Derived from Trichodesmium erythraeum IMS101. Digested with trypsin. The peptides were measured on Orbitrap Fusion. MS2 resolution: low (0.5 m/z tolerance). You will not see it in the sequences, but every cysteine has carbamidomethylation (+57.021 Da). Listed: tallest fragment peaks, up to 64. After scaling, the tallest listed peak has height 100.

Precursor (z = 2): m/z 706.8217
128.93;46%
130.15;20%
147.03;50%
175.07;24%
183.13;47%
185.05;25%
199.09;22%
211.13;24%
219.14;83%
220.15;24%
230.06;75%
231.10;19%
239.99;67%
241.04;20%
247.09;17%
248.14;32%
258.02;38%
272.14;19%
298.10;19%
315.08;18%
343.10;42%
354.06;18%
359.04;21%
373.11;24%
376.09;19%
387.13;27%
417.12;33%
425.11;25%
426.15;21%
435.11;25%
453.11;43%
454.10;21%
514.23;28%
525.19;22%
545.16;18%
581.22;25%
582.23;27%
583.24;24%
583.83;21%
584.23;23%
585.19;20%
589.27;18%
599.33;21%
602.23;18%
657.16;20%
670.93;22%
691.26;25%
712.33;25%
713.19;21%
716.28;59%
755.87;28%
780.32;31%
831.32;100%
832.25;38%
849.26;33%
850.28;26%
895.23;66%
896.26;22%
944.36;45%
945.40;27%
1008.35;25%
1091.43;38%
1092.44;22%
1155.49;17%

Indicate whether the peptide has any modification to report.
Yes (oxidation on M7).

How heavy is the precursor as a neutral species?
The expression (m/z − 1.00728) × 2 evaluates to 1411.629 Da.

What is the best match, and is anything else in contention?
EQFLDTM(+15.99)DLER, 0.99

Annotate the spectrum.
mz,ion
230.06,a2
239.99,b2-H2O
895.23,y7
716.28,b6-H2O
258.02,b2
1091.43,b9-H2O
417.12,y3
780.32,y6
514.23,y4-H2O
387.13,b3-H2O
1008.35,y8
175.07,y1
1092.44,b9-H2O 13C
896.26,y7 13C
1155.49,y9

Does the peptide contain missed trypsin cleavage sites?
Count: 0.

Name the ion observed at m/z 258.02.
The peak at m/z 258.02 is assigned to b2, which represents the first 2 residues (EQ), charge 1+.

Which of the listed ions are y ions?
y1, y3, y6, y7, y8 and y9.

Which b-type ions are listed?
b2.